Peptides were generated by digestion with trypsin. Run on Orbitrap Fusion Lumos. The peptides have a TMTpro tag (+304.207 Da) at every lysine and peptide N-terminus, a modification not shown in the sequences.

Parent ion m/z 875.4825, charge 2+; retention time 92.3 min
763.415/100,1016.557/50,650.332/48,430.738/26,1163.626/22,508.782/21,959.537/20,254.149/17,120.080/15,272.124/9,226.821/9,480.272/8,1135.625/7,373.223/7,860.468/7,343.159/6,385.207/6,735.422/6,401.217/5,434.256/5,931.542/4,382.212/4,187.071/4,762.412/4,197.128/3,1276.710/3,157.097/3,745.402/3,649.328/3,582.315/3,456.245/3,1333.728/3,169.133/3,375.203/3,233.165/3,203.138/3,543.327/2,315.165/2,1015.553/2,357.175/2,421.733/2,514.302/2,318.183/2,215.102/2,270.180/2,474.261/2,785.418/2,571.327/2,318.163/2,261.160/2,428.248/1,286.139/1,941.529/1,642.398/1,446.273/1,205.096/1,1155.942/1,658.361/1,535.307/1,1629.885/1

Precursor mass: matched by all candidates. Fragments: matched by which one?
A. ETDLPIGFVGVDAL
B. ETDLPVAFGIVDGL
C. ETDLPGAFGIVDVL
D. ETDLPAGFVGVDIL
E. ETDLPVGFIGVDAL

(E)
Matched b and y ions by option: 10 for A, 6 for B, 5 for C, 5 for D and 12 for E.

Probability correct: 99%
Matched peaks: {"120.080": "immonium F", "157.097": "internal VG", "169.133": "internal PV-CO", "187.071": "internal DA", "197.128": "internal PV", "203.138": "y(2)", "205.096": "internal GF", "215.102": "internal VD", "233.165": "internal FI-CO", "254.149": "internal PVG", "261.160": "internal FI", "270.180": "internal IGV", "272.124": "internal GVD", "286.139": "internal VDA", "318.163": "y(3)", "318.183": "internal GFI", "343.159": "internal GVDA", "375.203": "internal GFIG", "385.207": "internal IGVD", "401.217": "internal PVGF", "434.256": "b(1)", "456.245": "y(5)-H2O", "514.302": "internal PVGFI", "535.307": "b(2)", "571.327": "internal PVGFIG", "650.332": "b(3)", "735.422": "a(4)", "745.402": "b(4)-H2O", "763.415": "b(4)", "860.468": "b(5)", "931.542": "a(6)", "941.529": "b(6)-H2O", "959.537": "b(6)", "1016.557": "b(7)", "1135.625": "a(8)", "1163.626": "b(8)", "1276.710": "b(9)", "1333.728": "b(10)"}